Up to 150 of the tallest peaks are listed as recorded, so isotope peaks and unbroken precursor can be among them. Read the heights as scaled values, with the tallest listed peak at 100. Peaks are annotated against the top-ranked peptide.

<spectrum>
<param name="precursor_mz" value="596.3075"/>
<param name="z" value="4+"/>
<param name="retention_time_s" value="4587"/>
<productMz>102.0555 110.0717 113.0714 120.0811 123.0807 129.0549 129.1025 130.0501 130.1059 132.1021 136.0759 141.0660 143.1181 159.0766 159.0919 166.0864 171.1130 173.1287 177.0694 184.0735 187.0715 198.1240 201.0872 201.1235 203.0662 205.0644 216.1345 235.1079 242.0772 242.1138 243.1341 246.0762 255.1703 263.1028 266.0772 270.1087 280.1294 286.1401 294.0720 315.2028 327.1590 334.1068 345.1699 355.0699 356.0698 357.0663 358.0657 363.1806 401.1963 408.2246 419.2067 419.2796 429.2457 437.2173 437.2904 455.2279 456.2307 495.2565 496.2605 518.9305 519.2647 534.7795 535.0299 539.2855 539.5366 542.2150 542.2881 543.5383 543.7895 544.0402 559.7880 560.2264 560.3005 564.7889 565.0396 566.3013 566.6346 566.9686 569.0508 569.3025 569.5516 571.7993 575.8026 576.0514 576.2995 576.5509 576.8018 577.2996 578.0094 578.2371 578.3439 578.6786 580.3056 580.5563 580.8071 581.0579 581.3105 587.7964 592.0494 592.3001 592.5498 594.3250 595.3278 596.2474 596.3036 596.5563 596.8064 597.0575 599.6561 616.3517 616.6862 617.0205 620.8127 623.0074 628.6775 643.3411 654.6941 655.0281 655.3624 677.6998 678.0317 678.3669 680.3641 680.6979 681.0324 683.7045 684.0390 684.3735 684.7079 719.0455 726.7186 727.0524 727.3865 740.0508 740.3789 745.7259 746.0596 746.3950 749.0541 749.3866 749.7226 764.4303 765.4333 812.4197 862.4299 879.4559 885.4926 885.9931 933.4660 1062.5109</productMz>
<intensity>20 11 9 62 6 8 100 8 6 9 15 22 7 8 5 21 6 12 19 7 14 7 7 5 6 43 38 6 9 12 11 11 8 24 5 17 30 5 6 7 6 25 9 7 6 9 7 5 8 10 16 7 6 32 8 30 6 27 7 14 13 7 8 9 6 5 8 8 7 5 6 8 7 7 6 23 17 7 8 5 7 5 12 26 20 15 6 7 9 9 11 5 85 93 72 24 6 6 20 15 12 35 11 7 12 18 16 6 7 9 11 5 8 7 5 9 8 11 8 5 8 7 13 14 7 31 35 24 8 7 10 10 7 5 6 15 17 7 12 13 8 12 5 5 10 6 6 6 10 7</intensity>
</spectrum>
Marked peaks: {"166.0864": "y1 +F", "280.1294": "y2 +N", "408.2246": "y3 +K", "495.2565": "y4 +S", "594.3250": "y5 +V", "764.4303": "y7 +GI", "879.4559": "y8 +D", "578.0094": "y16 3+", "616.3517": "y17 3+ +D", "654.6941": "y18 3+ +D", "683.7045": "y19 3+ +S", "726.7186": "y20 3+ +E", "745.7259": "y21 3+ +G", "205.0644": "b2 +M[Oxidation]G", "334.1068": "b3 +E", "263.1028": "y2-NH3", "862.4299": "y8-NH3", "933.4660": "y9-NH3", "141.0660": "b2-CH4SO", "270.1087": "b3-CH4SO", "177.0694": "a2", "580.3056": "p-CH4SO 4+", "592.0494": "p-NH3 4+", "596.3036": "p 4+", "286.1401": "internal DGI", "315.2028": "internal VSK", "429.2457": "internal VSKN", "102.0555": "Imm-E", "120.0811": "Imm-F", "496.2605": "y4 iso1", "578.3439": "y16 3+ iso1", "578.6786": "y16 3+ iso2", "580.5563": "p-CH4SO 4+ iso1", "580.8071": "p-CH4SO 4+ iso2", "581.0579": "p-CH4SO 4+ iso3", "592.3001": "p-NH3 4+ iso1", "592.5498": "p-NH3 4+ iso2", "595.3278": "y5 iso1", "596.5563": "p 4+ iso1", "596.8064": "p 4+ iso2", "597.0575": "p 4+ iso3", "616.6862": "y17 3+ iso1", "617.0205": "y17 3+ iso2", "655.0281": "y18 3+ iso1", "655.3624": "y18 3+ iso2", "684.0390": "y19 3+ iso1", "684.3735": "y19 3+ iso2", "684.7079": "y19 3+ iso3", "727.0524": "y20 3+ iso1", "727.3865": "y20 3+ iso2", "746.0596": "y21 3+ iso1", "746.3950": "y21 3+ iso2", "765.4333": "y7 iso1"}
Plausible peptides:
#1 M[Oxidation]GESDDSILRLAKADGIVSKNF (99%)
Modified residues: oxidation on M1; Formula: C101H168N28O36S; Monoisotopic mass: 2381.1897 Da; Error: +4.7 ppm; Bonds covered: 13 of 21; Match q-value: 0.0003; Protein match: Small ribosomal subunit protein eS21 (Rps21, Q9CQR2); Residues: 62-83; Organism: Mus musculus; Neutral mass: 2381.201 Da; Order not fixed by the main ion series: S7-A14, G16-I17

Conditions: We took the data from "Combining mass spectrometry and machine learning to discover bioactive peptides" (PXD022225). Organism(s): Mus musculus. Experimental condition: material: brain; strain: C57BL/KS; genotype: Lepr db/+; health: lean control; time: age 15 weeks. Note that the peptides were measured with no protease digestion. The fragmentation method was HCD.